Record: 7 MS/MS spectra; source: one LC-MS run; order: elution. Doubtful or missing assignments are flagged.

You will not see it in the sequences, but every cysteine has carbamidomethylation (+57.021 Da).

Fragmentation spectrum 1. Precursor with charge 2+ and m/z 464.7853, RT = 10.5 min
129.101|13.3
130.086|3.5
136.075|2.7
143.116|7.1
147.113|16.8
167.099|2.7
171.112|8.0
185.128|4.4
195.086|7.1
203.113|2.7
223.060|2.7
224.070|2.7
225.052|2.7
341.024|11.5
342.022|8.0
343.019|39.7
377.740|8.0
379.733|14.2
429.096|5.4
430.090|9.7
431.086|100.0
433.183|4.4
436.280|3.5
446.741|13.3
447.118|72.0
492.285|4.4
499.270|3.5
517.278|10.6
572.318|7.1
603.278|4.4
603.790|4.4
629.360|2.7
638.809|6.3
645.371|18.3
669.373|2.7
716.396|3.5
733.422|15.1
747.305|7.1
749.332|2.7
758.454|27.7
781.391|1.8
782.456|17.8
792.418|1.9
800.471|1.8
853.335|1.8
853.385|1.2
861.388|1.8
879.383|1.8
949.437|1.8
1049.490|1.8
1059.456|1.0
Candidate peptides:
1. GLIKCPIK (confidence 0.98)
Identified fragments: y1 (147.113); y4 (517.278); y5 (645.371); y6 (758.454); y6++ (379.733); y7++ (436.280); b2 (171.112); b5 (572.318); b6 (669.373); b7 (782.456); y1-H2O (129.101); y1-NH3 (130.086); y4-H2O (499.270); a2 (143.116)

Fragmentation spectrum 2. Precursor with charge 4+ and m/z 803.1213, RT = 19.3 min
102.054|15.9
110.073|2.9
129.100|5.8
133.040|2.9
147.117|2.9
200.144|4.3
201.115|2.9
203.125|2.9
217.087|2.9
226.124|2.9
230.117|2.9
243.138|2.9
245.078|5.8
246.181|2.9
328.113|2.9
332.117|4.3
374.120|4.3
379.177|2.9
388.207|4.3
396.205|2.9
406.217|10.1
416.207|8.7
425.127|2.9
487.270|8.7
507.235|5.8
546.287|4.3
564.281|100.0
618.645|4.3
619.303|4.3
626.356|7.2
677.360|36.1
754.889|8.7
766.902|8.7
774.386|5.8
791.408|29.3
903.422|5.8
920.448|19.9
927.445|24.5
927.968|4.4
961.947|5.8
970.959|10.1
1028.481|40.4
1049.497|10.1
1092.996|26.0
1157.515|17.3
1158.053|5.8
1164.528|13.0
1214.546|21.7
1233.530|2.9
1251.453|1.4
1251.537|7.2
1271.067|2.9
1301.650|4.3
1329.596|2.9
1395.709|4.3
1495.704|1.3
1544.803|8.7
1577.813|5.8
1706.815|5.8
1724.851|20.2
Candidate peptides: no confident match

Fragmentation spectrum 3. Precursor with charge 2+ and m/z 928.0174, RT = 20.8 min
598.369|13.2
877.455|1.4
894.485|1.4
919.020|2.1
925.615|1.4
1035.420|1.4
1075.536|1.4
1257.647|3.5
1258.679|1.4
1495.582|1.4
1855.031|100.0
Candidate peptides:
1. ILSTITREEVDGVGPIR (confidence 0.60)
Identified fragments: y6 (598.369); b11 (1257.647); parent-H2O++ (919.020); parent (1855.031)

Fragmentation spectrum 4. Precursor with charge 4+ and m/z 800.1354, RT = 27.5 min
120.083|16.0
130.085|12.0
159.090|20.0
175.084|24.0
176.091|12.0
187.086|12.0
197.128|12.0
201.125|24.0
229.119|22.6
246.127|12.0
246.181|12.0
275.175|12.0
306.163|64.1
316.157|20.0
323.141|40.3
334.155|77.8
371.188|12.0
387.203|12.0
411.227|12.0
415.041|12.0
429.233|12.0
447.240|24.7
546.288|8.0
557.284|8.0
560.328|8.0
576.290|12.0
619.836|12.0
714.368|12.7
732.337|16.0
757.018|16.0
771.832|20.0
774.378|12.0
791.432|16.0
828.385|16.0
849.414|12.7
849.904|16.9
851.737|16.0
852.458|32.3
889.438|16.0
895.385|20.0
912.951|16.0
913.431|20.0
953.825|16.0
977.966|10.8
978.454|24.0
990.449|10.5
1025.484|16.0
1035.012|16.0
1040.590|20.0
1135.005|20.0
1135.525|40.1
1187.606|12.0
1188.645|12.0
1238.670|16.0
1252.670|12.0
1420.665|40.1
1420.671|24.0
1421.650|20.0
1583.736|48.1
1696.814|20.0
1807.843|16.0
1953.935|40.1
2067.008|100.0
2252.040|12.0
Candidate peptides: not identified

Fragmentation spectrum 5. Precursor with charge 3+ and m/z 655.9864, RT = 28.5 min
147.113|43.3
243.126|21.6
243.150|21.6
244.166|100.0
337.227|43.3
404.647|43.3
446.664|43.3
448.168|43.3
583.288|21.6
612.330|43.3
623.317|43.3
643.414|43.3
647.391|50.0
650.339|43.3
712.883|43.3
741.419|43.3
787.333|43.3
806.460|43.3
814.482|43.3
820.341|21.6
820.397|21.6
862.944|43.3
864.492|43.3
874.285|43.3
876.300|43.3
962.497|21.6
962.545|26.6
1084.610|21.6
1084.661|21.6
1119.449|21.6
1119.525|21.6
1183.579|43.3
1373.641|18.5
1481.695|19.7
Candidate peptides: unknown

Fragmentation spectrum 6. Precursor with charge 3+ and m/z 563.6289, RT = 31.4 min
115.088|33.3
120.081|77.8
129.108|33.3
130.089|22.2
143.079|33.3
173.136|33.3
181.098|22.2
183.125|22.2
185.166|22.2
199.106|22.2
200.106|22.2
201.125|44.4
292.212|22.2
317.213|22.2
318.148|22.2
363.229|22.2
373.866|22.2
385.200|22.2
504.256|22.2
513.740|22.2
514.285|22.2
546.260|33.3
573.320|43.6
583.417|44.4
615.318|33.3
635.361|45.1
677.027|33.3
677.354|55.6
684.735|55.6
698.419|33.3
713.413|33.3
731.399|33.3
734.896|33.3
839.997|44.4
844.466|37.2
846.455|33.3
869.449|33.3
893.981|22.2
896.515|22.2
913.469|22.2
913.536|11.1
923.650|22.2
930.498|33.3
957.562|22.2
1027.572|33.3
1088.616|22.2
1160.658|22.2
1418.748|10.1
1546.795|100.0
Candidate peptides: unassigned

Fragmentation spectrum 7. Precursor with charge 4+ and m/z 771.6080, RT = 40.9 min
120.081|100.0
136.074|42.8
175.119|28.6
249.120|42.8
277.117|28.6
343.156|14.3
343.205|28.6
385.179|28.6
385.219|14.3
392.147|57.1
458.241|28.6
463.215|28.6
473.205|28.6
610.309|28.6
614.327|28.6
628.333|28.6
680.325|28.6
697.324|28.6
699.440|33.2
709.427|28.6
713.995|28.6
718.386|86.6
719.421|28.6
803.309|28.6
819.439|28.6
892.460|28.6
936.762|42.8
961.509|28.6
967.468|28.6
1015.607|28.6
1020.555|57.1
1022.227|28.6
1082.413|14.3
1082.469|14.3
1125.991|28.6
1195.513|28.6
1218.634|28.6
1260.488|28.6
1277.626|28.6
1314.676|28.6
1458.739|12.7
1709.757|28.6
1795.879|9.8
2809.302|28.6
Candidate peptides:
1. FEDVCGCDEARAELEEIVDFLKDPAR (confidence 0.60)
Identified fragments: y1 (175.119); y3 (343.205); y4 (458.241); y8 (961.509); b2 (277.117); b3 (392.147); b4-H2O (473.205); a2 (249.120); imm(F) (120.081)

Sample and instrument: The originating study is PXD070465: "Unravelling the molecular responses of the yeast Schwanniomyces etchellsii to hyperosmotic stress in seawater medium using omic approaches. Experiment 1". Experimental condition: organism: Schwanniomyces etchellsii; strain: CECT 11406; material: yeast cells. Protease for the digest: trypsin. Analysis was carried out on TripleTOF 6600+.